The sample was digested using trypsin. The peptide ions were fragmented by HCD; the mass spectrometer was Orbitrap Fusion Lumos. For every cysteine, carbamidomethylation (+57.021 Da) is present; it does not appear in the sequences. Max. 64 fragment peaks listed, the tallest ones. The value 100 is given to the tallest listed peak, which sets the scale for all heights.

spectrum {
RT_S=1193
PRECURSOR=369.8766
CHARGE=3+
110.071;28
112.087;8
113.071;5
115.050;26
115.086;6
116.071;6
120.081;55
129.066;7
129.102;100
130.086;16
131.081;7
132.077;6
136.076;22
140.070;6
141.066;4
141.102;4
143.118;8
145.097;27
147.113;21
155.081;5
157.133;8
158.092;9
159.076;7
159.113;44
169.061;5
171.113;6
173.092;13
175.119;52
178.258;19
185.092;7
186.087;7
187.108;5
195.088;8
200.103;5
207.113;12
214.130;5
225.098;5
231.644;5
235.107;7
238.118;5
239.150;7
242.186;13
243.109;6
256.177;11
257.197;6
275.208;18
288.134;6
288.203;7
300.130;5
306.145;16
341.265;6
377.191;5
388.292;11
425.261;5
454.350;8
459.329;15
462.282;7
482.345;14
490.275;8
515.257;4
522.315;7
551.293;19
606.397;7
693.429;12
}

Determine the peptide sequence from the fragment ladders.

Since the precursor at m/z 369.8766 has charge 3+, its neutral mass is 1106.608 Da.

In the y series, reading runs from the C-terminus and begins at water plus a proton (19.018):
y1 147.113: +128.095 = K
y2 275.208: +128.095 = K
y3 388.292: +113.084 = L/I
y4 459.329: +71.037 = A
y5 606.397: +147.068 = F
y6 693.429: +87.032 = S
End of the y ladder to MH+: 414.19 = an open gap

b ions in order from the N-terminus, measured from a proton (1.007):
b(n) 115.050: +114.043 = tentatively N, or G + G
b(n) 243.109: +128.059 = Q

Joining the ladders at b 243.109 and y 693.429: 172.08 = a gap that may be A + T (this step gives no order)

So far the sequence reads <114.043>Q<172.08>SFALKK, with masses in place of the unread parts. L = Leu or Ile.

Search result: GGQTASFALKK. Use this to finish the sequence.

GG accounts for the 114.043 gap (calc. 114.043).
TA accounts for the 172.08 gap (calc. 172.085).
Peptide mass: 1106.608 Da (calculated).

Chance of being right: 0.99
Annotated peaks: y1-18 = 129.102 | immonium F = 120.081 | b2 = 115.050 | y1 = 147.113 | y2 = 275.208 | y1-17 = 130.086 | internal ASF = 306.145 | y4 = 459.329 | y6 = 693.429 | y3 = 388.292 | y5 = 606.397 | b3 = 243.109 | internal ASF-18 = 288.134 | y2-18 = 257.197 | b3-18 = 225.098